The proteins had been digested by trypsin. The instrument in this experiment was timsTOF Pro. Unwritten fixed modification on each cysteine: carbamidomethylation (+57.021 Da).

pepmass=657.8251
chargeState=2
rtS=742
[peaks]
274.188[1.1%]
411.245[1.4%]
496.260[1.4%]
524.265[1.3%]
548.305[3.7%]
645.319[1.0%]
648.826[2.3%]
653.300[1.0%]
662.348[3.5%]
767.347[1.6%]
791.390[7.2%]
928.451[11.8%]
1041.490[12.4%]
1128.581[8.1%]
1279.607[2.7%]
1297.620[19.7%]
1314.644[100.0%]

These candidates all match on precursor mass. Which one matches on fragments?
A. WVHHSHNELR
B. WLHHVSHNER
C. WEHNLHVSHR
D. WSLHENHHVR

D

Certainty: confident
Interpreted peaks: 1314.644: prec | 928.451: y7 | 791.390: y6 | 548.305: y4 | 662.348: y5 | 648.826: prec-18^2 | 767.347: b6 | 411.245: y3 | 524.265: b4 | 274.188: y2 | 653.300: b5 | 645.319: y5-17